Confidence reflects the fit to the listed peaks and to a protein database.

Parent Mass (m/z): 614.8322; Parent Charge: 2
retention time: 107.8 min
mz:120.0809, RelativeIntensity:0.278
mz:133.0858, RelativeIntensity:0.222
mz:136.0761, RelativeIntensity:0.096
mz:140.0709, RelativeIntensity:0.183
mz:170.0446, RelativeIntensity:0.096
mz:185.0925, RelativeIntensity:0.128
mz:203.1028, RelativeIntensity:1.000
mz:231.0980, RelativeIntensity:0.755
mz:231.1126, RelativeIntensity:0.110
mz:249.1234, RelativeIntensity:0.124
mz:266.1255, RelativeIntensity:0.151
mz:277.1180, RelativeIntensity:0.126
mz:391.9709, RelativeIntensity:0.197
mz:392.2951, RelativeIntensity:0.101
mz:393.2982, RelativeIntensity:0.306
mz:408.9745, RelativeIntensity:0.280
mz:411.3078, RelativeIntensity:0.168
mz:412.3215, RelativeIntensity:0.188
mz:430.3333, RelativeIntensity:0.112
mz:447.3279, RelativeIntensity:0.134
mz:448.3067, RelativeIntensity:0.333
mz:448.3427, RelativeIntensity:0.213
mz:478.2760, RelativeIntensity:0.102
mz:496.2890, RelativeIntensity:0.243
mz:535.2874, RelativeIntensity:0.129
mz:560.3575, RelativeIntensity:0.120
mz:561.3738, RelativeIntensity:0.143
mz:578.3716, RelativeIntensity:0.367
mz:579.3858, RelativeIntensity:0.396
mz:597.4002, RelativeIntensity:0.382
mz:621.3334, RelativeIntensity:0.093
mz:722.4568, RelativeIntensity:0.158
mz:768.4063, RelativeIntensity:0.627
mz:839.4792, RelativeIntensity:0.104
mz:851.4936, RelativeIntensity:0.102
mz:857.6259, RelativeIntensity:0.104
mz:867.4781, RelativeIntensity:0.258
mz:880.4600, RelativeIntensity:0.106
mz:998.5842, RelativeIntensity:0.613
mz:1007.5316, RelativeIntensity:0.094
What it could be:
#1 TEFELLHQVL (probable)
PTMs: none; Molecular formula: C57H89N13O17; Error: -0.1 ppm; Intensity explained: 28%; Bond coverage: 4 of 9; Protein match: E3 ubiquitin-protein ligase TRIM31 (TRIM31, Q9BZY9); Location: 183-192; Protein's organism: Homo sapiens; Precursor neutral mass: 1227.650 Da; Residues whose order the peaks leave open: T1-E2, H7-L10
Fragment matches:
mz:120.0809, RelativeIntensity:0.278, id:Imm-F
mz:133.0858, RelativeIntensity:0.222, id:?
mz:136.0761, RelativeIntensity:0.096, id:?
mz:140.0709, RelativeIntensity:0.183, id:?
mz:170.0446, RelativeIntensity:0.096, id:?
mz:185.0925, RelativeIntensity:0.128, id:?
mz:203.1028, RelativeIntensity:1.000, id:a_2
mz:231.0980, RelativeIntensity:0.755, id:b_2
mz:231.1126, RelativeIntensity:0.110, id:?
mz:249.1234, RelativeIntensity:0.124, id:?
mz:266.1255, RelativeIntensity:0.151, id:?
mz:277.1180, RelativeIntensity:0.126, id:?
mz:391.9709, RelativeIntensity:0.197, id:?
mz:392.2951, RelativeIntensity:0.101, id:?
mz:393.2982, RelativeIntensity:0.306, id:?
mz:408.9745, RelativeIntensity:0.280, id:?
mz:411.3078, RelativeIntensity:0.168, id:?
mz:412.3215, RelativeIntensity:0.188, id:?
mz:430.3333, RelativeIntensity:0.112, id:?
mz:447.3279, RelativeIntensity:0.134, id:?
mz:448.3067, RelativeIntensity:0.333, id:?
mz:448.3427, RelativeIntensity:0.213, id:?
mz:478.2760, RelativeIntensity:0.102, id:y_4-H2O
mz:496.2890, RelativeIntensity:0.243, id:y_4
mz:535.2874, RelativeIntensity:0.129, id:?
mz:560.3575, RelativeIntensity:0.120, id:?
mz:561.3738, RelativeIntensity:0.143, id:?
mz:578.3716, RelativeIntensity:0.367, id:?
mz:579.3858, RelativeIntensity:0.396, id:?
mz:597.4002, RelativeIntensity:0.382, id:?
mz:621.3334, RelativeIntensity:0.093, id:?
mz:722.4568, RelativeIntensity:0.158, id:y_6
mz:768.4063, RelativeIntensity:0.627, id:?
mz:839.4792, RelativeIntensity:0.104, id:?
mz:851.4936, RelativeIntensity:0.102, id:y_7
mz:857.6259, RelativeIntensity:0.104, id:?
mz:867.4781, RelativeIntensity:0.258, id:?
mz:880.4600, RelativeIntensity:0.106, id:?
mz:998.5842, RelativeIntensity:0.613, id:?
mz:1007.5316, RelativeIntensity:0.094, id:?

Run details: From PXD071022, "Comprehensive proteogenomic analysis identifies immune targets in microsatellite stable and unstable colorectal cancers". The biological material was derived from Homo sapiens. Experimental condition: material: primary tumor tissue (colon); clinical group: colorectal adenocarcinoma; extract: HLA class I peptides (W6/32 immunoprecipitation). Which protease was used? None; the peptides were measured undigested. These spectra were measured on Orbitrap Ascend.